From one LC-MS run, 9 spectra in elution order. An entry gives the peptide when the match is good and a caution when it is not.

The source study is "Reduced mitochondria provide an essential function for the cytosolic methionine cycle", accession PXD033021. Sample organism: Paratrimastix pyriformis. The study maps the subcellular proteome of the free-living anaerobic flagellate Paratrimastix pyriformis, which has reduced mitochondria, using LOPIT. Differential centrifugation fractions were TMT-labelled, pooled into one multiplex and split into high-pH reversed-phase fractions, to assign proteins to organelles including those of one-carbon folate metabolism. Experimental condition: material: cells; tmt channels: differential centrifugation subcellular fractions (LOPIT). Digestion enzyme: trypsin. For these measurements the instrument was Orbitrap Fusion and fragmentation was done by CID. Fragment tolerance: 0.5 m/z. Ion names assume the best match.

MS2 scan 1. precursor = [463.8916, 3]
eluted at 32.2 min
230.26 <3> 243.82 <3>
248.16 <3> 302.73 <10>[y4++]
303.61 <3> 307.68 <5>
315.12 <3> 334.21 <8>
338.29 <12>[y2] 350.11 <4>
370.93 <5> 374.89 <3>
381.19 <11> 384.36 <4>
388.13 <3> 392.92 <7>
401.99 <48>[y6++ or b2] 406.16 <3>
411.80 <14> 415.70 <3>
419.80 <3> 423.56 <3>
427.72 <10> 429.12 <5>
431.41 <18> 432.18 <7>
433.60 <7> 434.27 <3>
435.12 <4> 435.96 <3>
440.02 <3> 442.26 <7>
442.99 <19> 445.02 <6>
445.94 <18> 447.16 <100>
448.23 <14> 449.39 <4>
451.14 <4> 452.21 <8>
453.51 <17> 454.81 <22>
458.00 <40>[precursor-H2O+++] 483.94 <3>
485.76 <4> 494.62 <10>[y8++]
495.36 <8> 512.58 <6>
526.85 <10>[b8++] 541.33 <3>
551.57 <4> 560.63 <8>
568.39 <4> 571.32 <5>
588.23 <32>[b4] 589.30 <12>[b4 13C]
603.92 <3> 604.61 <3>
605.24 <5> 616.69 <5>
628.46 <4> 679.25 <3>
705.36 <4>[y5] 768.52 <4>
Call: [TMT6plex]-GDGEPTHEYR
How sure: 0.30
Lower-ranked matches: something else - 0.70

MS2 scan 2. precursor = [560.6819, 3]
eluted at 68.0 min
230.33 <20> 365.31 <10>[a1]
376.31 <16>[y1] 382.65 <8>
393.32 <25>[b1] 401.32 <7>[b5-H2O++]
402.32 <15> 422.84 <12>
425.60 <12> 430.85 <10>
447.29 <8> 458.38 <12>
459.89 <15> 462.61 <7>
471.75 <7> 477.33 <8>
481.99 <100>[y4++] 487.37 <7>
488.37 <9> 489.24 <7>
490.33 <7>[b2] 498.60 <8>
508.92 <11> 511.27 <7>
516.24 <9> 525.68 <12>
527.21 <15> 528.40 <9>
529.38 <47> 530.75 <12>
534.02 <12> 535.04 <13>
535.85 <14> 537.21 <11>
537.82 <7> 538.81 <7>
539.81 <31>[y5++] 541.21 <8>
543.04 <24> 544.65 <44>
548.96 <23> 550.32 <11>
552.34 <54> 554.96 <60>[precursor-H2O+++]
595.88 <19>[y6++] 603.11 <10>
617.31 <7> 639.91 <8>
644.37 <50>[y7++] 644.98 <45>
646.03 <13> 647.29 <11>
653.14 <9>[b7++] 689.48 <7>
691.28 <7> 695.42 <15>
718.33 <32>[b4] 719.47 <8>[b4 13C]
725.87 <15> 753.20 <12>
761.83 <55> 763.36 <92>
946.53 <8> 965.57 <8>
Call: [TMT6plex]-YPIDTQK[TMT6plex]K[TMT6plex]
How sure: 0.90

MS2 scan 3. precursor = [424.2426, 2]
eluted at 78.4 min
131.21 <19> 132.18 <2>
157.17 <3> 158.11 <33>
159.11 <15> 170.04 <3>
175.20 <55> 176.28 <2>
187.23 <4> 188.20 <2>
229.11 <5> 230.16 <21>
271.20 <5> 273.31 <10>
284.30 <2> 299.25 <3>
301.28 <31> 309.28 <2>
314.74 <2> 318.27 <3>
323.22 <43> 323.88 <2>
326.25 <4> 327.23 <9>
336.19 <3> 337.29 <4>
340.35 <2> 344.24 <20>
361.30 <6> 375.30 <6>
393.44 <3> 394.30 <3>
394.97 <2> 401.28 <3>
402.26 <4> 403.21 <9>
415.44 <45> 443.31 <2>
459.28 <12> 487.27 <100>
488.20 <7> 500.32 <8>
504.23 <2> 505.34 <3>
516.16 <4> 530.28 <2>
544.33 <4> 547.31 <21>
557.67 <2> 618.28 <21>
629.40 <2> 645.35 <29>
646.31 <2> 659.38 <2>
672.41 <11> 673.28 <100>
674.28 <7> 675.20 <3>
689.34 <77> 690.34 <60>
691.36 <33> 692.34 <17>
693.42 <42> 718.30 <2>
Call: unidentified

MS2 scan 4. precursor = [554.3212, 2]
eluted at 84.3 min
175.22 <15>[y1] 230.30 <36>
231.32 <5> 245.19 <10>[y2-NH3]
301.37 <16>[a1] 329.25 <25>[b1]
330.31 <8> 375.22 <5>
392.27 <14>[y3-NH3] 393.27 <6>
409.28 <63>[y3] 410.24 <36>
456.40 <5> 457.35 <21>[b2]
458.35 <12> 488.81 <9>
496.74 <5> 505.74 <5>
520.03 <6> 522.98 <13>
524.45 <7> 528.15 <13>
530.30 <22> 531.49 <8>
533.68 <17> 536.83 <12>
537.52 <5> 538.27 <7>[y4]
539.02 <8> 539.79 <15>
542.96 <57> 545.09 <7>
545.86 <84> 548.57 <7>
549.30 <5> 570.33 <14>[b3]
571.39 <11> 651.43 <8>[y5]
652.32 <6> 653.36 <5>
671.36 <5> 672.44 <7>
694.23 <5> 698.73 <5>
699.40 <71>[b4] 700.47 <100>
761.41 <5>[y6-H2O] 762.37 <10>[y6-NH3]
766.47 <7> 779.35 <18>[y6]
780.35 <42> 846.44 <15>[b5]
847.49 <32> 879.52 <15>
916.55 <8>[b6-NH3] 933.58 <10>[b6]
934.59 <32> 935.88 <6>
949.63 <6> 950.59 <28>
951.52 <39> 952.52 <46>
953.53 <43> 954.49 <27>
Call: [TMT6plex]-VQLEFSR
How sure: 0.95

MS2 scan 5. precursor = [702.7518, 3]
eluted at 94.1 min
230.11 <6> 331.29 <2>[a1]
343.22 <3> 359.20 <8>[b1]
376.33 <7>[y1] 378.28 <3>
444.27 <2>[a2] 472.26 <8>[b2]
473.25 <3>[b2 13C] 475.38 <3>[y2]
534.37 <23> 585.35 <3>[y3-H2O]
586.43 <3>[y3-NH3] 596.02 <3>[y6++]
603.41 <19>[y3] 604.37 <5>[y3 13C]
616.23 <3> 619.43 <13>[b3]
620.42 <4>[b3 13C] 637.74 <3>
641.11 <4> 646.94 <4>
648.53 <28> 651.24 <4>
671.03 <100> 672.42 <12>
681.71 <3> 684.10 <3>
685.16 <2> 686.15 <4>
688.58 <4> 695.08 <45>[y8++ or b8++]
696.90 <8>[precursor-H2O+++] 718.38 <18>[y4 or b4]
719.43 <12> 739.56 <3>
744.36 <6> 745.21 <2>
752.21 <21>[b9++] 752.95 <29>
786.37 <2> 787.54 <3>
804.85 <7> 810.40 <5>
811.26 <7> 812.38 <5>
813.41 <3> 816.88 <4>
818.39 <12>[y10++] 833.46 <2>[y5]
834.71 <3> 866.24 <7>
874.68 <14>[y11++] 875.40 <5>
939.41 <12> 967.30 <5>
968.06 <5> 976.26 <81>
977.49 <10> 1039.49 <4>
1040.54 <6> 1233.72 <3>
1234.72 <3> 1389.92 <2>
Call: [TMT6plex]-EIFVPTK[TMT6plex]DDQVK[TMT6plex]
How sure: 0.99

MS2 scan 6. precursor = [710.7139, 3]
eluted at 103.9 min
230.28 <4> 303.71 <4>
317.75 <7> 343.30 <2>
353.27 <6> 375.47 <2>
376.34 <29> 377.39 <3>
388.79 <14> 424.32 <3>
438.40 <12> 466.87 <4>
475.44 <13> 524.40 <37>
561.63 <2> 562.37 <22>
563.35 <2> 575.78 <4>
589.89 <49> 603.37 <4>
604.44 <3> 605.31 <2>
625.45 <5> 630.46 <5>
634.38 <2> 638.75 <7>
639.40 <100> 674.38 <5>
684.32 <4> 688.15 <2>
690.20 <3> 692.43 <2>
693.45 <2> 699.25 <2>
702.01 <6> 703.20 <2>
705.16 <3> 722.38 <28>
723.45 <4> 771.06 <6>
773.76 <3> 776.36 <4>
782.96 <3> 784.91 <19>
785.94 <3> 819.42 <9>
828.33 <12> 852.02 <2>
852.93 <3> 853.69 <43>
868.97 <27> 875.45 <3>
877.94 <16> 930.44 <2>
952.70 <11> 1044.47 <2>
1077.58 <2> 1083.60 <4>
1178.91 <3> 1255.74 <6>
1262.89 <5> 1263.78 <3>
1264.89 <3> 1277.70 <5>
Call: no peptide assigned

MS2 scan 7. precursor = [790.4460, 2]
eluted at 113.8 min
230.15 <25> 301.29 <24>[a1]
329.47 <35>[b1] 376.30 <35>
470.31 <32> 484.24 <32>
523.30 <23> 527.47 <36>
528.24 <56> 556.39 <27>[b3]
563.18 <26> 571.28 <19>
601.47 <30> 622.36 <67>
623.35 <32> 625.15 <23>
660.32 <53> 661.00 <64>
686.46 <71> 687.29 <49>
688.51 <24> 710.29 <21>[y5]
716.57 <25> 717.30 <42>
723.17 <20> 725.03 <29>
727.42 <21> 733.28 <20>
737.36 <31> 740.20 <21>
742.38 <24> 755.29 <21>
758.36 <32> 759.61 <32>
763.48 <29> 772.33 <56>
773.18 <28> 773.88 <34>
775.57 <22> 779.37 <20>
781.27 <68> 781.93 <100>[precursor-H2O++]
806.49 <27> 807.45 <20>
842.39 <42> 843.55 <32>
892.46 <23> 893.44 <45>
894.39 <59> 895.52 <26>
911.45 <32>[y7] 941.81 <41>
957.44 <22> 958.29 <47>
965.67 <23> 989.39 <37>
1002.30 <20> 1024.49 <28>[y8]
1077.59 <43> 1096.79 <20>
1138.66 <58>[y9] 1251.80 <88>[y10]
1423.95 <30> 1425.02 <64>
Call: [TMT6plex]-VLNLSNC[Carbamidomethyl]VYLR
How sure: 0.60
Lower-ranked matches: something else - 0.40

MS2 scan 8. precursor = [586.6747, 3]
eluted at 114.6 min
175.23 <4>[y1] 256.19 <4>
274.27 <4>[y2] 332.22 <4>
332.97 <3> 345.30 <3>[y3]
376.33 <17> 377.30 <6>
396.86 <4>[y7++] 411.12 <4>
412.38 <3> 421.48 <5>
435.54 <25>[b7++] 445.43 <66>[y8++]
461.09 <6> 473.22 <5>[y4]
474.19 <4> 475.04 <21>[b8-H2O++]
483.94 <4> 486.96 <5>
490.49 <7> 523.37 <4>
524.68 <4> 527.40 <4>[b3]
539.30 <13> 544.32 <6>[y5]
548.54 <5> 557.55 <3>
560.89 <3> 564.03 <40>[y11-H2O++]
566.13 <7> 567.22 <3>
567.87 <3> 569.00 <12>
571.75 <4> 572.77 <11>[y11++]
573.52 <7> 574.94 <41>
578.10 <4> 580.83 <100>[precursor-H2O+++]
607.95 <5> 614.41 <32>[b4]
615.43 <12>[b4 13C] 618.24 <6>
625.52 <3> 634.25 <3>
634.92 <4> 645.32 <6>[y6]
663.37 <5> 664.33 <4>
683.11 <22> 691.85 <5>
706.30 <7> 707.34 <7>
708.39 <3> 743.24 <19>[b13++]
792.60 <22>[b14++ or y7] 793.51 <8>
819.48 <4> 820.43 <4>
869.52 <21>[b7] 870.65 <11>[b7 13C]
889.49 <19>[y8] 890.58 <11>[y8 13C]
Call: [TMT6plex]-LALSPGTPFTAQAVR
How sure: 0.99

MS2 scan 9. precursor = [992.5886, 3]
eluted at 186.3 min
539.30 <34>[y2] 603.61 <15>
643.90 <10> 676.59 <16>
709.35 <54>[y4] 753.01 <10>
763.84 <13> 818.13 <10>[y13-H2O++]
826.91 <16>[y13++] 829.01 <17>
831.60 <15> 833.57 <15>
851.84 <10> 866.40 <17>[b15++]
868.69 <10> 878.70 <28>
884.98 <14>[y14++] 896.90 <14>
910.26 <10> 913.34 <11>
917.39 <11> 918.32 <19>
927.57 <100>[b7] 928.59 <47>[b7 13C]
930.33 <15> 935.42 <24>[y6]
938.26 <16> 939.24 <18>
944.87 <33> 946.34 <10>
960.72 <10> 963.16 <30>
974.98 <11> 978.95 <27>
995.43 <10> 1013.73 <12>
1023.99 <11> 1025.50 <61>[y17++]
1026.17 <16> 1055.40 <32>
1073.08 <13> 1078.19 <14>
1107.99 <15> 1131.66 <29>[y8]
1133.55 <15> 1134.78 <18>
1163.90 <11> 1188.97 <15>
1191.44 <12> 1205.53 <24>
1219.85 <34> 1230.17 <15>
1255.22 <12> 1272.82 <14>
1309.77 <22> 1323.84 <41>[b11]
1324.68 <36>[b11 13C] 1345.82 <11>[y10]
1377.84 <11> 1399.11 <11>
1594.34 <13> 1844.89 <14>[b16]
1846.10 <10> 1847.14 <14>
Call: [TMT6plex]-LDPTSALPPSDPPLTLPVLIGLYK[TMT6plex]
How sure: 0.90